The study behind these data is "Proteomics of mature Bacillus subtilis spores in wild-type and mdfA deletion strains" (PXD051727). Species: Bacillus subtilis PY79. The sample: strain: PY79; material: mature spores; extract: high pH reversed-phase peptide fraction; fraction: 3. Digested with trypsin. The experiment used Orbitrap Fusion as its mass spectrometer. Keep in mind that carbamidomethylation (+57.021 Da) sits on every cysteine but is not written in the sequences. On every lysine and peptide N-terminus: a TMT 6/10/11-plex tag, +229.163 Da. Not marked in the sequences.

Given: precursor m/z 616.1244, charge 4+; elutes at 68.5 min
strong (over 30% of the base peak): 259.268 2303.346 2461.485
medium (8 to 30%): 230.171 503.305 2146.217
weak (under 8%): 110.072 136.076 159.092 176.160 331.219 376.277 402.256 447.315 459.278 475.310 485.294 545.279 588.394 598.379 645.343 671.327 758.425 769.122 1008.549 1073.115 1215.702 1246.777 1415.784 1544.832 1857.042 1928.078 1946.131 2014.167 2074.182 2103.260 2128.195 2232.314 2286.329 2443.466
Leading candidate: EGIAKEEAEELKAK
Estimated probability: 90%
Runners-up: n/a
Modified residues: only the fixed ones
Molecular formula: C98[13C]16H193N21[15N]4O33
Calculated mass: 2460.4611 Da
Intensity explained: 36%
Ions assigned: 230.171 (cleaved tag); 331.219 (a1); 376.277 (y1); 447.315 (y2); 459.278 (y8+++); 1215.702 (b7); 1246.777 (y7); 1415.784 (b9); 1544.832 (b10); 2103.260 (y13); 2461.485 (precursor)